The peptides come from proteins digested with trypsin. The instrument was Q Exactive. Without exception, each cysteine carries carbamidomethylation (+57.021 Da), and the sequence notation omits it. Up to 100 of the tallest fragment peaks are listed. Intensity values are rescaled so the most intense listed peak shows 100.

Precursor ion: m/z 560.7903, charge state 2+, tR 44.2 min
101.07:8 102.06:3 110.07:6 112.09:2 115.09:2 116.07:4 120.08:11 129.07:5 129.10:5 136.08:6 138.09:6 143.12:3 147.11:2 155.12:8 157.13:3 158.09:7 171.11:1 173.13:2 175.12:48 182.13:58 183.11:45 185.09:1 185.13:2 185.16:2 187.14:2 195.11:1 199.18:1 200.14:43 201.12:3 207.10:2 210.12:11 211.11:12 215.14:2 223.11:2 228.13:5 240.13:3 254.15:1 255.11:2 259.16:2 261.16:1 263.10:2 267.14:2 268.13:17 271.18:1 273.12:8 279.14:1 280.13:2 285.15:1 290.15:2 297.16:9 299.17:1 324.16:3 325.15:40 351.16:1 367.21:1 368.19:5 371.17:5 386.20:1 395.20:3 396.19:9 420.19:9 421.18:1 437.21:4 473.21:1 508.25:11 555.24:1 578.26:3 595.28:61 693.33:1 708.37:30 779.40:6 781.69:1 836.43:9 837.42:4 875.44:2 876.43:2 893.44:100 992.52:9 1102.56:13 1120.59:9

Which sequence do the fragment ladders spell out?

The precursor ion at m/z 560.7903 carries charge 2+, so its neutral mass is 1119.566 Da.

Here is the y series, read from the C-terminus and starting from water plus a proton (19.018):
y1 175.12: +156.10 = R
y2 290.15: +115.03 = D
y3 437.21: +147.06 = F
y4 508.25: +71.04 = A
y5 595.28: +87.03 = S
y6 708.37: +113.09 = L/I
y7 779.40: +71.03 = A
y8 836.43: +57.03 = G
y9 893.44: +57.01 = G
y10 992.52: +99.08 = V
Interval from the last y ion to the full peptide (MH+): 128.05 = Q

The b-ion series, read from the N-terminus, with a start of 1.007 (one proton):
b2 228.13: +227.12 = a mass that would fit A + R, or L/I + N, or Q + V
b3 285.15: +57.02 = G

The peptide that matches is QVGGAISAFDR, with a calculated mass of 1119.567 Da. Note that the steps do not separate L from I.

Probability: 0.99
Assigned peaks: 101.07 a1, 112.09 R-NH3 immonium, 120.08 F immonium, 129.07 int. GA, 157.13 int. AI-CO, 158.09 y1-NH3, 173.13 int. IS-CO, 175.12 y1, 183.11 int. IS-H2O, 185.13 int. AI, 200.14 a2, 201.12 int. IS, 210.12 b2-H2O, 211.11 b2-NH3, 228.13 b2, 263.10 int. FD, 267.14 b3-H2O, 268.13 b3-NH3, 273.12 y2-NH3, 285.15 b3, 290.15 y2, 299.17 int. GGAI, 324.16 b4-H2O, 325.15 b4-NH3, 395.20 b5-H2O, 396.19 b5-NH3, 420.19 y3-NH3, 437.21 y3, 508.25 y4, 578.26 y5-NH3, 595.28 y5, 708.37 y6, 779.40 y7, 836.43 y8, 875.44 y9-H2O, 893.44 y9, 992.52 y10